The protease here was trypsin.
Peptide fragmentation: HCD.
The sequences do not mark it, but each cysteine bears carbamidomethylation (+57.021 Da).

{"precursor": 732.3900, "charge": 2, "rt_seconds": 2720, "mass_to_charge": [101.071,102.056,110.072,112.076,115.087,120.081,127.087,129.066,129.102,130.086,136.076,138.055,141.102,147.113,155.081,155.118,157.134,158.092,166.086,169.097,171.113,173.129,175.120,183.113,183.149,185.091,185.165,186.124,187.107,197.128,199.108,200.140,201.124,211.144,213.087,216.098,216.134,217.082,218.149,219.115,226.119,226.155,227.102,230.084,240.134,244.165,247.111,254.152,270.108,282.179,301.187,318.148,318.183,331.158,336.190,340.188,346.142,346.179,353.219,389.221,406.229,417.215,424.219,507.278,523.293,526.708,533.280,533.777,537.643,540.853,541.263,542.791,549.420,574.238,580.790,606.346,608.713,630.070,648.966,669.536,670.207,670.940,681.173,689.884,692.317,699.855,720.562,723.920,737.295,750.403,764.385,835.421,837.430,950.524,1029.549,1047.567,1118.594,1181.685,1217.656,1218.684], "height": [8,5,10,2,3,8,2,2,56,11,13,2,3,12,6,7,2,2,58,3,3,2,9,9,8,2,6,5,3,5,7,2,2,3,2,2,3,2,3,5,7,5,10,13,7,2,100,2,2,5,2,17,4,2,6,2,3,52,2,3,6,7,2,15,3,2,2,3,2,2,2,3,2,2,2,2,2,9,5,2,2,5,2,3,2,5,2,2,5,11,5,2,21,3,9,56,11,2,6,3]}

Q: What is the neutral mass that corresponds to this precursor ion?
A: First m/z − 1.00728, then × 2: 1462.765 Da.

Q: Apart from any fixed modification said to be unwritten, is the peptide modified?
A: Modified: yes (oxidation on M2).

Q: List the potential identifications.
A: VM[Oxidation]VAPISGSVTTGTK, probability 99%

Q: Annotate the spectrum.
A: y1 at 147.113 | y4 at 406.229 | y5 at 507.278 | y6 at 606.346 | y8 at 750.403 | y9 at 837.430 | y10 at 950.524 | y11 at 1047.567 | y12 at 1118.594 | y13 at 1217.656 | b2 at 247.111 | b3 at 346.179 | b4 at 417.215 | y1-H2O at 129.102 | y1-NH3 at 130.086 | y11-H2O at 1029.549 | b2-CH4SO at 183.113 | b3-CH4SO at 282.179 | b4-CH4SO at 353.219 | a2 at 219.115 | a3 at 318.183 | a4 at 389.221 | internal AP-CO at 141.102 | internal AP at 169.097 | internal VA at 171.113 | internal IS-CO at 173.129 | internal PI-CO at 183.149 | internal SV at 187.107 | internal IS at 201.124 | internal PI at 211.144 | internal M[Oxidation]VA at 318.148 | internal SGSV at 331.158

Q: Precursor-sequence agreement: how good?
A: The deviation from the calculated m/z of 732.3923 is -3.2 ppm.